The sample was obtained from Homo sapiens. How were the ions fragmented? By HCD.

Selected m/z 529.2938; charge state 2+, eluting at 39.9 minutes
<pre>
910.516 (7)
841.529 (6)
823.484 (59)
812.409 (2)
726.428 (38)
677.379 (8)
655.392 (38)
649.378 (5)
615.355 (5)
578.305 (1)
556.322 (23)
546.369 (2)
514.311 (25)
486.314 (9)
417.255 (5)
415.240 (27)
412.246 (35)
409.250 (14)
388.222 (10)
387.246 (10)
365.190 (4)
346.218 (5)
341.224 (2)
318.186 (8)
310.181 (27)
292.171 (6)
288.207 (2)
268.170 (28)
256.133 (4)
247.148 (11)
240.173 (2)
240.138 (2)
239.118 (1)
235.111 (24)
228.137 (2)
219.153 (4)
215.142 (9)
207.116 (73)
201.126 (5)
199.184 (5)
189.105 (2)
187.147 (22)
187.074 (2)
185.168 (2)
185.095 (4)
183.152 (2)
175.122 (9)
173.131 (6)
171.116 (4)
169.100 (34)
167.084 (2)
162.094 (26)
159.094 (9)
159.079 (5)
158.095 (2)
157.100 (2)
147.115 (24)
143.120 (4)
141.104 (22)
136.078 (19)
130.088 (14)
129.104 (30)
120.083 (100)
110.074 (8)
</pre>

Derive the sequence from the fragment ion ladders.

The precursor is at m/z 529.2938, its charge is 2+, and its neutral mass is 1056.573 Da.

The y ladder begins at 19.018 (water plus a proton) and is read from the C-terminus:
y1 147.115: +128.097 = K
y2 310.181: +163.066 = Y
y3 409.250: +99.069 = V
y4 556.322: +147.072 = F
y5 655.392: +99.070 = V
y6 726.428: +71.036 = A
y7 823.484: +97.056 = P
y8 910.516: +87.032 = S
Mass difference, last y ion to MH+: 147.06 = F

With a calculated mass of 1056.564 Da, FSPAVFVYK is the matched peptide.

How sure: secure, 99%
Explained peaks:
mz,ion
120.08,Imm-F
207.12,a(2)
823.48,y(7)
726.43,y(6)
655.39,y(5)
412.25,y(7)^2
169.10,int PA
129.10,y(1)-H2O
268.17,int PAV
415.24,int PAVF
310.18,y(2)
514.31,int PAVFV
235.11,b(2)
147.12,y(1)
556.32,y(4)
141.10,int PA-CO
136.08,Imm-Y
130.09,y(1)-NH3
409.25,y(3)
247.15,int VF
677.38,int PAVFVY
318.19,int AVF
910.52,y(8)
292.17,y(2)-H2O
417.26,int AVFV
346.22,int VFV
185.10,int SP
143.12,int AV-CO
219.15,int VF-CO
171.12,int AV
256.13,int SPA
157.10,int SP-CO
167.08,int SP-H2O